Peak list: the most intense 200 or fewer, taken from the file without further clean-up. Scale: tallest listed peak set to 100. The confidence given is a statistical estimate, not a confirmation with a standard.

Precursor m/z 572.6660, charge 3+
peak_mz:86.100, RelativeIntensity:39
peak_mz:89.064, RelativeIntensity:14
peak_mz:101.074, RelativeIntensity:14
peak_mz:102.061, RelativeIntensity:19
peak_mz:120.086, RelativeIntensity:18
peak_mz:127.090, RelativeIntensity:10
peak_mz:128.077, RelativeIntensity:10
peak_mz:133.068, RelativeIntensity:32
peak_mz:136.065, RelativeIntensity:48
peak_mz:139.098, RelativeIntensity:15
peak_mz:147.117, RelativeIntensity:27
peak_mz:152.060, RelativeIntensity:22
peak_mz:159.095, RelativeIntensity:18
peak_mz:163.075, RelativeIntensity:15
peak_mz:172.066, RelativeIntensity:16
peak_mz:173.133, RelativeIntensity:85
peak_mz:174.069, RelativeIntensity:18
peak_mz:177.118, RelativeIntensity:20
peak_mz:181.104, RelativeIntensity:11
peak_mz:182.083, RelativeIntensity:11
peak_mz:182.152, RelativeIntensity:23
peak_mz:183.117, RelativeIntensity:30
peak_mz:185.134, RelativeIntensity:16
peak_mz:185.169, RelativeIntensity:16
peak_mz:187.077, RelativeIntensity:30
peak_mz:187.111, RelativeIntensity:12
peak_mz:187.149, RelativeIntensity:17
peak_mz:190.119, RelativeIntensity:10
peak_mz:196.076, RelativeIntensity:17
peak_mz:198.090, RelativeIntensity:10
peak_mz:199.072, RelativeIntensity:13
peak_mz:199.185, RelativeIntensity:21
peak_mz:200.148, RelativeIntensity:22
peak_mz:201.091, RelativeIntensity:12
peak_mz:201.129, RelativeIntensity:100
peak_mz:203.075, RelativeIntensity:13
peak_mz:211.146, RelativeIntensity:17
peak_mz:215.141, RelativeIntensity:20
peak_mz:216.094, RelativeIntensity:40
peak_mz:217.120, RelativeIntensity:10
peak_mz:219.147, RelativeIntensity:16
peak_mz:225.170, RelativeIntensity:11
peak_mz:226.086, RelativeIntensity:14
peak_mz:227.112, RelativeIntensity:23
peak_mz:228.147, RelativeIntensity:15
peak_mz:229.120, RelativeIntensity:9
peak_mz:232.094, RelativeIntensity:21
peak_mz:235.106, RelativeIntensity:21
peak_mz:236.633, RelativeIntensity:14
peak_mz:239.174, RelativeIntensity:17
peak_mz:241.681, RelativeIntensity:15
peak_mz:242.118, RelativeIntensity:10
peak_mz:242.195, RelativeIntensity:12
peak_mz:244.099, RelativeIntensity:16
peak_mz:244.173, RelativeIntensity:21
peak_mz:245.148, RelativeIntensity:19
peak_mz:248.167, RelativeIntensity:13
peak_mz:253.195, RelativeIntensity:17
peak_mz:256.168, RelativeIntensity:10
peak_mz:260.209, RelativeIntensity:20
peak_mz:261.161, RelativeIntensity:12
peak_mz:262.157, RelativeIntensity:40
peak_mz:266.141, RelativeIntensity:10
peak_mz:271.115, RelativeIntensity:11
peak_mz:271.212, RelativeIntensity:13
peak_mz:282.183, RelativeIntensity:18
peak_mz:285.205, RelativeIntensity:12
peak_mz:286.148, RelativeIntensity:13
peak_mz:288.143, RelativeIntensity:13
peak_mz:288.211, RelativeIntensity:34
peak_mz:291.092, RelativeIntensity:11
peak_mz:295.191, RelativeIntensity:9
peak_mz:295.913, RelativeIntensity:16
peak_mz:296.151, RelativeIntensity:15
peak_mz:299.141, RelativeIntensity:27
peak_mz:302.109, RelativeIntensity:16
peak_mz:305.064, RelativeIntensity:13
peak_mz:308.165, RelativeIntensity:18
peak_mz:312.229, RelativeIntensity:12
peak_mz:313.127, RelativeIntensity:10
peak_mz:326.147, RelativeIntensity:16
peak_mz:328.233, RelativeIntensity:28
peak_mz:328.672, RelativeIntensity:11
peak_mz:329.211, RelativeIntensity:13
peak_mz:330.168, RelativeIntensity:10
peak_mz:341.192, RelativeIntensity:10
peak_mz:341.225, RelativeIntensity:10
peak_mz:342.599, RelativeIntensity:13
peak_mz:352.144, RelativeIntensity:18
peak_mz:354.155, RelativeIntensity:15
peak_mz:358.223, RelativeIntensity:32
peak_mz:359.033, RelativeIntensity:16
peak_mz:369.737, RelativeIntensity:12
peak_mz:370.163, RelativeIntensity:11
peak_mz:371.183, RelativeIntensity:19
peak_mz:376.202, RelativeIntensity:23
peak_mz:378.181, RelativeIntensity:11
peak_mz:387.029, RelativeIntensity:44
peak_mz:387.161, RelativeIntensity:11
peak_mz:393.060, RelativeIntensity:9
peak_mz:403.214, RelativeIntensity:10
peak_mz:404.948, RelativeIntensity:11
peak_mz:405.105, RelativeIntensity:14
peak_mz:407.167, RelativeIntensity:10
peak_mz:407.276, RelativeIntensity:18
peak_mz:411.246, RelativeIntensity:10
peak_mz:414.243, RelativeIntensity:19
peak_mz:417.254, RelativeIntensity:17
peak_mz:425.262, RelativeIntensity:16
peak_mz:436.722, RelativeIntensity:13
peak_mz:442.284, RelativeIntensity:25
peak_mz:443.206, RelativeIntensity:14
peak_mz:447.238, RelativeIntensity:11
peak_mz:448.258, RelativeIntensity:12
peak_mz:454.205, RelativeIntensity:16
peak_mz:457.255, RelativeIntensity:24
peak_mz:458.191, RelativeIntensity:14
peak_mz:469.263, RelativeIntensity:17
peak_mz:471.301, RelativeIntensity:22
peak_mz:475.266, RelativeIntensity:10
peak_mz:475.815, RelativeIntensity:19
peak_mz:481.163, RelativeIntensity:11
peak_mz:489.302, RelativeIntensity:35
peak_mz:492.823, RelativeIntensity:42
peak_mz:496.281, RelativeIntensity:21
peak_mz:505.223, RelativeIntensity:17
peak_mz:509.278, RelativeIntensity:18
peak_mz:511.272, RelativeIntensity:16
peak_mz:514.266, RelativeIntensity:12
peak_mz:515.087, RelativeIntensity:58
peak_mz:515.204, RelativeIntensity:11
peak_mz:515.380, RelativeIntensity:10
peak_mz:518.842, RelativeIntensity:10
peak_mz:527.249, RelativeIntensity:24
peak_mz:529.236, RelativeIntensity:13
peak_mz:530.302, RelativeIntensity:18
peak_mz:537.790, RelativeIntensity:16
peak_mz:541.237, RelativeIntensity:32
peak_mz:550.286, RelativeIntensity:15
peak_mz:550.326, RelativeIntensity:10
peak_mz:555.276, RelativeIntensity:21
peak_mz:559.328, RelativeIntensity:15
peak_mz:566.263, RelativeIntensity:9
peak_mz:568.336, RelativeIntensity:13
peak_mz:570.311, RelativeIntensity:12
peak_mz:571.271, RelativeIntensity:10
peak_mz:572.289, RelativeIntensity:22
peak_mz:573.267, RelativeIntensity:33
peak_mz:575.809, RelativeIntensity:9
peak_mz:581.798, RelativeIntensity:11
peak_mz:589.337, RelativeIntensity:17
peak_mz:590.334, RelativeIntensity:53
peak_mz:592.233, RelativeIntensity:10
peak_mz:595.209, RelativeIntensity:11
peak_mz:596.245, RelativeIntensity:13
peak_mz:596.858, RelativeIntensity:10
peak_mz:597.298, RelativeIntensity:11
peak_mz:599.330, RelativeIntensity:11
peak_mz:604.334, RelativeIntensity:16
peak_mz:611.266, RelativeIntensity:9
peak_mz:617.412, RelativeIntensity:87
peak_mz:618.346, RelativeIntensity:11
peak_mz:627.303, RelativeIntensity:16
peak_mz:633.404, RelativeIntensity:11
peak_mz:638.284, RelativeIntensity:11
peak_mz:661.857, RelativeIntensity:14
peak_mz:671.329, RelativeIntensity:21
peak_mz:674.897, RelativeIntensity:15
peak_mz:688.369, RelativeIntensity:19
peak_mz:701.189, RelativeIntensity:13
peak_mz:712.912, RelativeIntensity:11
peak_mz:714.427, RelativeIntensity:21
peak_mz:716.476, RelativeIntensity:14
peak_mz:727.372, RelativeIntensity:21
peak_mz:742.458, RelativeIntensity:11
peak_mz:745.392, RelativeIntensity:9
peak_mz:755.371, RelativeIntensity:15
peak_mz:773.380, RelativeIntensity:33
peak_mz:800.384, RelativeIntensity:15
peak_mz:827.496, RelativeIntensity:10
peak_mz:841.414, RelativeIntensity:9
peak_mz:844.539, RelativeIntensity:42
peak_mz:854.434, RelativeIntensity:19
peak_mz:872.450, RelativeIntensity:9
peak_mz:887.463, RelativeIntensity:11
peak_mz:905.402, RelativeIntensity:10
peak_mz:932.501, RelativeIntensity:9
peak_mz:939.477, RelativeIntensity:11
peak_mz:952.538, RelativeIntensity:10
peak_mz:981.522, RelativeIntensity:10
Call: VTVETGGEVQVPIFIK
Estimated confidence: probable
Other contenders: none
Elemental formula: C79H130N18O24
Matched intensity: 22%
Interpreted peaks:
- L/I immonium, 86.10
- Q immonium, 101.07
- E immonium, 102.06
- F immonium, 120.09
- y1, 147.12
- a2, 173.13
- b2-H2O, 183.12
- b2, 201.13
- int. GGE-H2O, 226.09
- y2-H2O, 242.20
- int. GGE, 244.10
- y2, 260.21
- b3-H2O, 282.18
- int. GEV, 286.15
- int. PIF, 358.22
- y3, 407.28
- b4-H2O, 411.25
- y7-NH3^2, 414.24
- b5, 530.30
- y5, 617.41
- y6, 716.48
- a8, 745.39
- b8-H2O, 755.37
- b8, 773.38
- y7-NH3, 827.50
- y7, 844.54
- b9-H2O, 854.43
- b9, 872.45

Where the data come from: Recorded for this sample: organism: Leptospira biflexa; strain: serovar Patoc strain Patoc 1 (Paris); fraction: gel section 9. Proteins were proteolysed with trypsin. The data come from Q Exactive.